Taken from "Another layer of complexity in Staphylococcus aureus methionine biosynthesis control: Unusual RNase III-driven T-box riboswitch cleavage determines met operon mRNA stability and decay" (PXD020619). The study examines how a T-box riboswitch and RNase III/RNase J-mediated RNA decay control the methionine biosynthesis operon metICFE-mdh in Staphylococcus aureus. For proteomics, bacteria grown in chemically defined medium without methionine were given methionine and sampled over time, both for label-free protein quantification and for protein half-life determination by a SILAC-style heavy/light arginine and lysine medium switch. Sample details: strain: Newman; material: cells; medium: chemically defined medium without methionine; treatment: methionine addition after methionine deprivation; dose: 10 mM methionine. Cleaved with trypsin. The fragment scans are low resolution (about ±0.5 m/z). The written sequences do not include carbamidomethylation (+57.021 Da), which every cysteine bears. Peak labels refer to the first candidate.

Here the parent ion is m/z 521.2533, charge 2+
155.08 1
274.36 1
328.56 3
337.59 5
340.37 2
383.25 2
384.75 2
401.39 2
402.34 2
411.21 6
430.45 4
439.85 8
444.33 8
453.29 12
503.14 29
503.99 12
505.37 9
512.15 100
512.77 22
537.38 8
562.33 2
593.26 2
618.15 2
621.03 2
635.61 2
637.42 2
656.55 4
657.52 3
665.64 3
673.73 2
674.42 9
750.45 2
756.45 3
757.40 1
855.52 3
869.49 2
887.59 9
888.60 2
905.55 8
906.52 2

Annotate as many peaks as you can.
[(537.38, "y5"), (674.42, "y6"), (439.85, "y8 2+"), (505.37, "b4"), (562.33, "b5"), (750.45, "b7"), (887.59, "b8"), (444.33, "b8 2+"), (656.55, "y6-H2O"), (402.34, "y7-H2O 2+"), (869.49, "b8-H2O"), (512.15, "p-H2O 2+"), (888.60, "b8 isotope")]

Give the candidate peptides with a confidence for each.
YGFHGTSHK[Label:13C(6)15N(2)] [99%]

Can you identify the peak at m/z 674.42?
m/z 674.42, ion y6, the last 6 residues (HGTSHK), charge 1+.

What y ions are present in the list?
y5, y6 and y8.